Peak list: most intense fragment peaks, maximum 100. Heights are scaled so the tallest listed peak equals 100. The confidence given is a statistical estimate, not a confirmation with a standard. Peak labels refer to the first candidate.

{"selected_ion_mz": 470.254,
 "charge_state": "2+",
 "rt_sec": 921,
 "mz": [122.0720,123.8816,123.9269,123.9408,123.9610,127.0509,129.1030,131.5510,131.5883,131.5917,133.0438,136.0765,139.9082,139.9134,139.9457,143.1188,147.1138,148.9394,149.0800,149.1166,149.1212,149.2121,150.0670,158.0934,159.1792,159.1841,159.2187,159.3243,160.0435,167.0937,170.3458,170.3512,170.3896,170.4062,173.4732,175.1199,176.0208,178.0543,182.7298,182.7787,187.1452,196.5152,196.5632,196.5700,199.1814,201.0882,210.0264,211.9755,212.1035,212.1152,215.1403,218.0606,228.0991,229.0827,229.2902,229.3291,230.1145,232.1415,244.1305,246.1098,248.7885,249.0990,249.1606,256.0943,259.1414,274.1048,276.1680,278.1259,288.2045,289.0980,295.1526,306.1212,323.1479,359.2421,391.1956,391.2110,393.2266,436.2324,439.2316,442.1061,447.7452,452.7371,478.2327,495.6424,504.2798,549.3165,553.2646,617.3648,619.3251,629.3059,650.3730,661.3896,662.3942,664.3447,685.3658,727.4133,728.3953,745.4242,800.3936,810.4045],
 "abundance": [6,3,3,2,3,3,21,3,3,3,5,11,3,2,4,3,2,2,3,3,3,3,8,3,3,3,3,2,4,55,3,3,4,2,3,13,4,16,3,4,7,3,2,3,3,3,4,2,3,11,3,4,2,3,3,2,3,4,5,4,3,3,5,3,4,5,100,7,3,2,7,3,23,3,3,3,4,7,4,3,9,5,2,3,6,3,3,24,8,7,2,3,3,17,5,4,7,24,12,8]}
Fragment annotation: 158.09 is y1-17, 167.09 is a1, 175.12 is y1, 244.13 is y4-17(2+), 259.14 is y2-17, 276.17 is y2, 295.15 is a2, 306.12 is b2-17, 323.15 is b2, 391.20 is y3, 436.23 is b3, 504.28 is y4, 549.32 is b4, 617.36 is y5, 664.34 is b5, 727.41 is y6-18, 728.40 is y6-17, 745.42 is y6
Assignment: H(cam)QILDTR - 0.45; (cam)-HQILDTR - 0.45
Protein: Beta-ketoacyl-[acyl-carrier-protein] synthase III (fabH, Q1PYH3)
Location: 184-190

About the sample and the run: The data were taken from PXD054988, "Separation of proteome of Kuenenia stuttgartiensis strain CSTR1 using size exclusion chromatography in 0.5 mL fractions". Taxon: Candidatus Kuenenia stuttgartensis. The sample: run type: fraction series; strain: CSTR1; material: cell extract; extract: size exclusion fraction F17 (0.5 mL); fraction: F17. The digestion used trypsin. Note that the data were acquired on Orbitrap Fusion with HCD fragmentation.